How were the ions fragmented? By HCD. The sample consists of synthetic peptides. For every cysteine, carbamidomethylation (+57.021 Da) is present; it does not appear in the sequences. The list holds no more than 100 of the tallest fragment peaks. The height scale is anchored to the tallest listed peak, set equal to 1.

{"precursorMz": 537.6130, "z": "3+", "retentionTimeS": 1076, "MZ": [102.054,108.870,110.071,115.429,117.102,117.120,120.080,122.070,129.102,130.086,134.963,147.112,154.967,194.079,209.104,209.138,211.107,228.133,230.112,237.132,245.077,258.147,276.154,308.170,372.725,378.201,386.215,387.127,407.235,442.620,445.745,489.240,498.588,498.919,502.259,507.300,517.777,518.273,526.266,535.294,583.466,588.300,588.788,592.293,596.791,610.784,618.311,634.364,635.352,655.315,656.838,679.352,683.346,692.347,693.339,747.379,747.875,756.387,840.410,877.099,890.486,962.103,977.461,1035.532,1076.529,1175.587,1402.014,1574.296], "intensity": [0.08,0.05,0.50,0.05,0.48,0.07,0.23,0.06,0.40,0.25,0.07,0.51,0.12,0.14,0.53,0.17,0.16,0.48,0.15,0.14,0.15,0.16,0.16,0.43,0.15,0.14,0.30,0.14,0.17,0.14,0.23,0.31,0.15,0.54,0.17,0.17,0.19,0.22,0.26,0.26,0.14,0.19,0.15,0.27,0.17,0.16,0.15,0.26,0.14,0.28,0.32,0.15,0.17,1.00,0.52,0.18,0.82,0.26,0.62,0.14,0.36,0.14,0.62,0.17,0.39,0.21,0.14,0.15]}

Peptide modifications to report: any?
Modifications to report: none.

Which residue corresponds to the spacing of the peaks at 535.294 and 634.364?
Difference 99.070, in line with valine (V) (residue mass 99.068).

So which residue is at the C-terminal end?
Lysine (K).

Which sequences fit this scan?
VQAHVVHFTTNTEK (almost certain, 99%)

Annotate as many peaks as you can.
102.054 -> immonium E, 110.071 -> immonium H, 120.080 -> immonium F, 129.102 -> y1-H2O, 130.086 -> y1-NH3, 147.112 -> y1, 209.104 -> int(AH), 209.138 -> int(HV-CO), 211.107 -> b2-NH3, 228.133 -> b2, 237.132 -> int(HV), 258.147 -> y2-H2O, 276.154 -> y2, 308.170 -> int(AHV), 386.215 -> b7++, 489.240 -> y8++, 507.300 -> a5, 518.273 -> b5-NH3, 535.294 -> b5, 588.300 -> y10++, 592.293 -> y5, 634.364 -> b6, 656.838 -> y11++, 683.346 -> y12-H2O++, 692.347 -> y12++, 693.339 -> y6, 747.379 -> y13-H2O++, 747.875 -> y13-NH3++, 756.387 -> y13++, 840.410 -> y7, 977.461 -> y8, 1076.529 -> y9, 1175.587 -> y10